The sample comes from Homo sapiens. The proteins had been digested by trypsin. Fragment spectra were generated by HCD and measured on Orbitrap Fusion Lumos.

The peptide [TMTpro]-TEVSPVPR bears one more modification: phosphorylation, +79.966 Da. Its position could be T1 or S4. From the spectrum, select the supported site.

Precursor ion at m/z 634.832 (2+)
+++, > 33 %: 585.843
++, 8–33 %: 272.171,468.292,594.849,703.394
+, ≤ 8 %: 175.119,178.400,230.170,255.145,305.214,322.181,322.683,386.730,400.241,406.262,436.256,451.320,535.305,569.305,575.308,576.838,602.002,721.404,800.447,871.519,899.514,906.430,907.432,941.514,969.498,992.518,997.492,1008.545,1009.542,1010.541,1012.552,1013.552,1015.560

The modified site is S4, giving [TMTpro]-TEVS[Phospho]PVPR. ion(s): b1 at 406.262 and b2 at 535.305 | fits: S4 | does not fit: T1.

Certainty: 0.99
Fragment annotation: 175.119: y1 | 255.145: y2-17 | 272.171: y2 | 305.214: intact tag | 406.262: b1 | 468.292: y4 | 535.305: b2 | 585.843: p-98^2 | 703.394: b4-98 | 800.447: b5-98 | 899.514: b6-98 | 969.498: a6 | 997.492: b6